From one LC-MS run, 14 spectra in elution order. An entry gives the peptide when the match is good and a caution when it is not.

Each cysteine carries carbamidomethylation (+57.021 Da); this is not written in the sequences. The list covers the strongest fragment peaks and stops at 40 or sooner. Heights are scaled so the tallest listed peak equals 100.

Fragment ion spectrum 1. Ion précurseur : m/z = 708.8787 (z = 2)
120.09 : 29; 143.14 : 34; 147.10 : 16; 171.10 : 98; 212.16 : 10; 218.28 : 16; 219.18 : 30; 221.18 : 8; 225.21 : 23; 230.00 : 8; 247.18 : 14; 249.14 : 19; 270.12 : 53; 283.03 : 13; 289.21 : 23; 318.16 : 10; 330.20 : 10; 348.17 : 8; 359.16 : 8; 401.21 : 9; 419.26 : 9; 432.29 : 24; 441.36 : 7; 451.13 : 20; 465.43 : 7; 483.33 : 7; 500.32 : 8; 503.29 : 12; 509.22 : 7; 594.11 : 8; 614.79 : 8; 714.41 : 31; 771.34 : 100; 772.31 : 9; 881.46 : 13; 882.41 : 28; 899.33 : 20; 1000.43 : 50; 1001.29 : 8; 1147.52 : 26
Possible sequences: unknown

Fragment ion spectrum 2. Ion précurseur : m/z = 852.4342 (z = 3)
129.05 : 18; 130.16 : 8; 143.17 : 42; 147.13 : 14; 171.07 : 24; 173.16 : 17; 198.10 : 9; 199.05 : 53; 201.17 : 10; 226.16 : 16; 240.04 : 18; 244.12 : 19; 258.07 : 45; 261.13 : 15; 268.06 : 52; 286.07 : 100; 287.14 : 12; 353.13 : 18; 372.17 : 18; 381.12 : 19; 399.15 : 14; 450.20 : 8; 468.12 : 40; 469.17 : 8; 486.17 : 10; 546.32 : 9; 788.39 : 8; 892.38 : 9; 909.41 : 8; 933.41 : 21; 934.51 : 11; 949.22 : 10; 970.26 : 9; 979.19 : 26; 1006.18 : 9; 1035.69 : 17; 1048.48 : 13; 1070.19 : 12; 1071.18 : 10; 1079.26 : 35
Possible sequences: no reliable match

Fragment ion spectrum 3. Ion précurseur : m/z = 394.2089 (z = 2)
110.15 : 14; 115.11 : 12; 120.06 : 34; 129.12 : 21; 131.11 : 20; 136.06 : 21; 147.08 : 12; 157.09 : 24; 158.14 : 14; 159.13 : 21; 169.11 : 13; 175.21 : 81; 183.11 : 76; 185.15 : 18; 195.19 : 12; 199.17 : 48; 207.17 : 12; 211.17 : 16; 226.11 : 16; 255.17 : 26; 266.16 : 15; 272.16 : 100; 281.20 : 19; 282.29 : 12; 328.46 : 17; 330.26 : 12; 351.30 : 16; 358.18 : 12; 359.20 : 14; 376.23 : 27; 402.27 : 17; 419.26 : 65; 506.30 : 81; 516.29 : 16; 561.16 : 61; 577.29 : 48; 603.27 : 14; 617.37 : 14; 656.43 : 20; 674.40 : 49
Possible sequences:
1) [Gln->pyro-Glu]-QVASFPR (probable, 90%)
PTMs: cyclisation to pyroglutamate on the N-terminus
Formula: C36H54N10O10
Explained peaks:
mz,ion
120.06,imm F
157.09,y1-H2O
175.21,y1
183.11,a2
211.17,b2
255.17,y2-NH3
272.16,y2
402.27,y3-NH3
419.26,y3
506.30,y4
516.29,b5
577.29,y5

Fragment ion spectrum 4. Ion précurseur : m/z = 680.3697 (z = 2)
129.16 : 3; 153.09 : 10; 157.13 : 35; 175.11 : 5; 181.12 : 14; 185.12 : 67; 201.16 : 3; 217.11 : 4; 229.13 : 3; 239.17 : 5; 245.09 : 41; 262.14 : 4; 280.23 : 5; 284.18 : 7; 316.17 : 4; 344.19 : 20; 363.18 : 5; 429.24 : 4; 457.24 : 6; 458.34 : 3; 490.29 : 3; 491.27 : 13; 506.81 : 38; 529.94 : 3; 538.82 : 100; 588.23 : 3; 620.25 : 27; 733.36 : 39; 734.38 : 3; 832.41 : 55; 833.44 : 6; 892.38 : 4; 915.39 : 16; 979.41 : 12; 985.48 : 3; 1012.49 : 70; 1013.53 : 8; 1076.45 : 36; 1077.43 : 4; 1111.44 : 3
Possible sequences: no peptide assigned

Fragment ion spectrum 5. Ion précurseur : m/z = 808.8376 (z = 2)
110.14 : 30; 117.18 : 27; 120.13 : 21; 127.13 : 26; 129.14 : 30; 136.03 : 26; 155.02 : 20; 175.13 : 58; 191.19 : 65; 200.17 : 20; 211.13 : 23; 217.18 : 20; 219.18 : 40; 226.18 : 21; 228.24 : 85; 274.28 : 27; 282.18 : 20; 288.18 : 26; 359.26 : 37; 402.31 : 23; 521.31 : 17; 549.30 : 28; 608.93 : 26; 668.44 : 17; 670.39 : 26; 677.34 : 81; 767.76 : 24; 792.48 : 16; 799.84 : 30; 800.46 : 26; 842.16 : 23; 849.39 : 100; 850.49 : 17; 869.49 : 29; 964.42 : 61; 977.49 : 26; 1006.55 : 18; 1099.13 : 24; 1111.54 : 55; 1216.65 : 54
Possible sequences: no reliable match

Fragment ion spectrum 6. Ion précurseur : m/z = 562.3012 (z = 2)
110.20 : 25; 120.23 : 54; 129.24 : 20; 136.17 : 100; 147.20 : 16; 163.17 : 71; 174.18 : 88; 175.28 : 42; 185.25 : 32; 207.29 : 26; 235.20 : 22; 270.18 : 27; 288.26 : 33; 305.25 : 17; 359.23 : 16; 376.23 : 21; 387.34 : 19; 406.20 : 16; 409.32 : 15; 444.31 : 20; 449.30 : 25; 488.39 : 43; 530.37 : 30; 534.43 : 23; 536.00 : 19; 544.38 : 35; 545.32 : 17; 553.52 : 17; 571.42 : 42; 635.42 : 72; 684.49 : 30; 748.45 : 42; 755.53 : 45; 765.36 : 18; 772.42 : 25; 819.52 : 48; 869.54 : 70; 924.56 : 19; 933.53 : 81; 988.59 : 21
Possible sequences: not identified

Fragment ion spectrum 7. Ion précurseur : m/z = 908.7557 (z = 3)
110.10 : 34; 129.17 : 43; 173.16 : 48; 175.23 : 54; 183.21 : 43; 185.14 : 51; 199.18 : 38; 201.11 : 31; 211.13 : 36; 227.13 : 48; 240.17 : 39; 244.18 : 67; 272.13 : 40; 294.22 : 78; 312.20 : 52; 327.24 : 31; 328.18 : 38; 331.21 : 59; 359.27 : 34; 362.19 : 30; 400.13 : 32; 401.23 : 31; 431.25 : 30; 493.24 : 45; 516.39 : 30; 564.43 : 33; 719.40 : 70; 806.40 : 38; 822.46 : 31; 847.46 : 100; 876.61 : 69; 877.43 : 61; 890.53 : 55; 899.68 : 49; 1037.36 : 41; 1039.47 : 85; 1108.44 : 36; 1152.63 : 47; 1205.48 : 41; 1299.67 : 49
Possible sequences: not identified

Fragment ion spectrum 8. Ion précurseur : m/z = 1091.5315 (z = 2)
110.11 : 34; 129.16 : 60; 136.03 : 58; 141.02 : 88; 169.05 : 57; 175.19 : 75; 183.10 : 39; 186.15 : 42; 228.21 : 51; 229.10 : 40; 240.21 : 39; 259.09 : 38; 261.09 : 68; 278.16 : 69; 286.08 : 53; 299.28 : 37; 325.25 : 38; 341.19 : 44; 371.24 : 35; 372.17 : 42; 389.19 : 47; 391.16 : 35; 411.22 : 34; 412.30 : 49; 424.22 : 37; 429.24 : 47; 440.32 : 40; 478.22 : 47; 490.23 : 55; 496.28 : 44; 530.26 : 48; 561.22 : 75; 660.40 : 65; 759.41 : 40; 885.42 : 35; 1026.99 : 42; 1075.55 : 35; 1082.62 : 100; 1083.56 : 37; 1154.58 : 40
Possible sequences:
1) GAVAIDDAGYDEDDFKKPVR at M+1 (uncertain, 40%)
Explained peaks:
mz,ion
129.16,b2
136.03,imm Y
175.19,y1
228.21,b3
299.28,b4
371.24,y3
412.30,b5
885.42,y15++
1026.99,y18++

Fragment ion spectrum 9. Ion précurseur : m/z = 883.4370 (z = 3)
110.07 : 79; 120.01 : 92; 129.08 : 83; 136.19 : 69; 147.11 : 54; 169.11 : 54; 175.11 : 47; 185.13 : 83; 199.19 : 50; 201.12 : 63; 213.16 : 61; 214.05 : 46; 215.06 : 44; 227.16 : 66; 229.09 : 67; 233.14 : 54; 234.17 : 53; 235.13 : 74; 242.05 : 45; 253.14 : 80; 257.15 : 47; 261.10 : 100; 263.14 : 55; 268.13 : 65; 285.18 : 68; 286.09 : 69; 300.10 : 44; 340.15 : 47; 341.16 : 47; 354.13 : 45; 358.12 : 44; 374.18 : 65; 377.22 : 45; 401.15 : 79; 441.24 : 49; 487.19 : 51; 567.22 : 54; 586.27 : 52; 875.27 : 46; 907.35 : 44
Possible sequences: no reliable match

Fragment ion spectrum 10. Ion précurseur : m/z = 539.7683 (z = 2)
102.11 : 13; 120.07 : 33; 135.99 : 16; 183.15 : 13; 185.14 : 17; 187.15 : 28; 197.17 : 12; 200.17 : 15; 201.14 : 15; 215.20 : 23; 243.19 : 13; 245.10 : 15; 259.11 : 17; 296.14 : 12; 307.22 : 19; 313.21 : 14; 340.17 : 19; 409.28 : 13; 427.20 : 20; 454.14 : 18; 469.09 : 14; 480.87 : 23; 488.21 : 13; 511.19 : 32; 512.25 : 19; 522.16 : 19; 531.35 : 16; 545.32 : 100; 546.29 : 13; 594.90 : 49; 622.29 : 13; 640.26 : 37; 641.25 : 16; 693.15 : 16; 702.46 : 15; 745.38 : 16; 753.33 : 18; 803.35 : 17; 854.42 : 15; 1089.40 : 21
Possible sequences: no reliable match

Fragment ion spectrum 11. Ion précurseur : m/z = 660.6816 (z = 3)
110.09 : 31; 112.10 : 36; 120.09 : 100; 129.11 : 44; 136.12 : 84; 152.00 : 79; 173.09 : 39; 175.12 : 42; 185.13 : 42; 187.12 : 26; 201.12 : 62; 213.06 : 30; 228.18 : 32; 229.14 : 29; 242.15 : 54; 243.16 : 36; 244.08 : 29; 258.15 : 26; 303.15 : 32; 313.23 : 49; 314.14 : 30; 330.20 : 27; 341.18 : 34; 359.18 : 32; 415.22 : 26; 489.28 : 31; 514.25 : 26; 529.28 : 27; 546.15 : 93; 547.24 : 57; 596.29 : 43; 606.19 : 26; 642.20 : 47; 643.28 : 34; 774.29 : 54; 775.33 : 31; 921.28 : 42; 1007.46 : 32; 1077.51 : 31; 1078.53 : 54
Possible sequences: not identified

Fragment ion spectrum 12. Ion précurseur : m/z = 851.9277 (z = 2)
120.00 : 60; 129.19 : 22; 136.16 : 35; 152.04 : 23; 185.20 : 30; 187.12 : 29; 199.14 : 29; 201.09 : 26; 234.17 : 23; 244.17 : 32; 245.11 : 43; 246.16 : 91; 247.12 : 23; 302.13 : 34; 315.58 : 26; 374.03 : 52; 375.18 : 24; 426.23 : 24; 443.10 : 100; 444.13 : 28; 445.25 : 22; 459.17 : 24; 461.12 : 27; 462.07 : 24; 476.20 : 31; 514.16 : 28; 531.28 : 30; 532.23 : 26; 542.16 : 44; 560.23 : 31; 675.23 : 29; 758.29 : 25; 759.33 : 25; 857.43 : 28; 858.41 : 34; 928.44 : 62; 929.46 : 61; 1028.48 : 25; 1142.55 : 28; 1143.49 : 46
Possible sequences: unidentified

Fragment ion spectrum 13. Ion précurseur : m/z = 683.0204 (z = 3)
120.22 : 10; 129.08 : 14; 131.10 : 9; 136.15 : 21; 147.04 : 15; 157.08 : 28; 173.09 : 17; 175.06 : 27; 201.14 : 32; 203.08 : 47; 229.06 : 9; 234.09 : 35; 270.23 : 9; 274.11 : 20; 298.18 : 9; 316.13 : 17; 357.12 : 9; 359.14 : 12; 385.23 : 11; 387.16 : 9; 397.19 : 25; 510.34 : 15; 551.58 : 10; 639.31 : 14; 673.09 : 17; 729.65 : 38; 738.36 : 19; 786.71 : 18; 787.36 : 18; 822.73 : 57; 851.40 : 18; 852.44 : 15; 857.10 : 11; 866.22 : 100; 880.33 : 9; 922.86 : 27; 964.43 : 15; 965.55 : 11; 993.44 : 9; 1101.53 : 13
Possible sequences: none found

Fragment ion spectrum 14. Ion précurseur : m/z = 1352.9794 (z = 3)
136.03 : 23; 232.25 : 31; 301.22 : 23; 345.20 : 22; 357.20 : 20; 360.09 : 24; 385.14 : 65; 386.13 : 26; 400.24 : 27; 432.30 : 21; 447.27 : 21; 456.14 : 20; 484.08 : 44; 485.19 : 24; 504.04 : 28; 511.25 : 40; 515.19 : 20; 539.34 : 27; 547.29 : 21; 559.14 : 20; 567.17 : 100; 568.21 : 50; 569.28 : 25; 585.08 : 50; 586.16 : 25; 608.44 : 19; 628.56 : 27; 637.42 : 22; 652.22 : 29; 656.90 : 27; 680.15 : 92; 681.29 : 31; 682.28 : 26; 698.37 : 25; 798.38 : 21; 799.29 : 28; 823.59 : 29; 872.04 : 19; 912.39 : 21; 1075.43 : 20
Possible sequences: no peptide assigned

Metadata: Species of origin: Salmonella phage SPN3US. Proteins were proteolysed with trypsin. Analysis was carried out on Orbitrap Fusion Lumos. The fragment scans are low resolution (about ±0.5 m/z).